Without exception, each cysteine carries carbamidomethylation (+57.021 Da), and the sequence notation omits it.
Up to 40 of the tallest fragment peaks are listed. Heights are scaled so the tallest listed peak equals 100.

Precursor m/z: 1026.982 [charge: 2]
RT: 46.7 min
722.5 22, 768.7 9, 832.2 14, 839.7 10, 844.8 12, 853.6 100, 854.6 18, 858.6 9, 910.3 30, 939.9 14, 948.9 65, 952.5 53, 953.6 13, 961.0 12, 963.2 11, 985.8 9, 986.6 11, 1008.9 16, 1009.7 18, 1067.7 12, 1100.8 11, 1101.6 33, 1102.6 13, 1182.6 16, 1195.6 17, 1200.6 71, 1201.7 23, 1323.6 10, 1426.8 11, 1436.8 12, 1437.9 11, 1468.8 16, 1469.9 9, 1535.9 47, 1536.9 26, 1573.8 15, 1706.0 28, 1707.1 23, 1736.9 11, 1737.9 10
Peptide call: KPEDDSWGADVPEFYGKL, confident
Chemical formula: C94H133N21O31
Backbone bonds with an ion: 9 of 17
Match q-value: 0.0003
Protein match: scyllo-inositol 2-dehydrogenase (NADP(+)) IolW (iolW, O32223)
Taxon: Bacillus subtilis
Order not fixed by the main ion series: P2-D5, S6-W7, G8-A9, P12-E13, G16-L18
Peaks accounted for: 853.6 [y7] | 854.6 [y7 13C] | 952.5 [y8] | 953.6 [y8 13C] | 963.2 [y17^2+] | 986.6 [b9] | 1067.7 [y9] | 1101.6 [b10] | 1102.6 [b10 13C] | 1182.6 [b11-H2O] | 1195.6 [y11] | 1200.6 [b11] | 1201.7 [b11 13C] | 1426.8 [b13] | 1468.8 [y13] | 1469.9 [y13 13C] | 1573.8 [b14] | 1736.9 [b15] | 1737.9 [b15 13C]

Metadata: The sample is from Bacillus subtilis subsp. subtilis str. 168. Conditions of this sample: strain: 168 trp+; material: cells (intracellular proteins); extract: Arg-C digest; method: LTQ Orbitrap Elite, CID. The method of fragmentation was CID. Fragment masses are of low resolution, good to about 0.5 m/z.